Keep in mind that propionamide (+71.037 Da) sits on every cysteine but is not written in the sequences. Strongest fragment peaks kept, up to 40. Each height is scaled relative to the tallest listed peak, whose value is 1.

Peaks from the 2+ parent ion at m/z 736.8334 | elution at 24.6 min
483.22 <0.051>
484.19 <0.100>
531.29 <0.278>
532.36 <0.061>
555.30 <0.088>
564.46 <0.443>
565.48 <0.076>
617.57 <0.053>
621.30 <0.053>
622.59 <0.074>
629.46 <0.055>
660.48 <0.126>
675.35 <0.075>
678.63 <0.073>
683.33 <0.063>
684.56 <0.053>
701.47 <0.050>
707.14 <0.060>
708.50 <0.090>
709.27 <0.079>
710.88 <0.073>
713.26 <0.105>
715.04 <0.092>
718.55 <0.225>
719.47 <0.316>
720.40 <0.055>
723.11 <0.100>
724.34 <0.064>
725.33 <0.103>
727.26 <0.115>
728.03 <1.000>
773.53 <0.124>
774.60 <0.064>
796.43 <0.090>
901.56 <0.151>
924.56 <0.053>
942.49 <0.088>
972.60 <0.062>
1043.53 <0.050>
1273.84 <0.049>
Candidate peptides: {"QADDAAQLEGPRDS": "99%"}
Mods: none
Molecular formula: C58H93N19O26
Monoisotopic mass: 1471.6539 Da
Explained intensity: 49%
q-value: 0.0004
Measured neutral mass: 1471.652 Da
Ion assignments:
  483.22 b5-18
  484.19 b5-17
  531.29 y5
  532.36 y5 isotope
  555.30 b6-17
  660.48 y6
  683.33 b7-17
  728.03 precursor-18^2
  773.53 y7
  774.60 y7 isotope
  796.43 b8-17
  901.56 y8
  924.56 b9-18
  942.49 b9
  972.60 y9
  1043.53 y10

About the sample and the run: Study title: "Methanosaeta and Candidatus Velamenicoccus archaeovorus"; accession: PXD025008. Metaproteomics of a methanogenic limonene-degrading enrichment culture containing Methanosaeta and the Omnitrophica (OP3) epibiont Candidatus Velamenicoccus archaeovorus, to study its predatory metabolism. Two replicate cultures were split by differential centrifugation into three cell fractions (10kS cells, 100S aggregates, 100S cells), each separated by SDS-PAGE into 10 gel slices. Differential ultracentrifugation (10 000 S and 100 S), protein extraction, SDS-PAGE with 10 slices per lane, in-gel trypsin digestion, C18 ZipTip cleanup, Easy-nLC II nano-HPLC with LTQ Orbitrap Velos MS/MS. Recorded for this sample: run type: fraction series; organism: Methanosaeta and Candidatus Velamenicoccus archaeovorus (enrichment culture); material: cells; medium: methanogenic medium with limonene as carbon source; extract: 10 000 S pellet (10kS cells); fraction: gel slice 02. Digestion enzyme: trypsin. Instrument: LTQ Orbitrap Velos, CID. Fragment masses are of low resolution, good to about 0.5 m/z.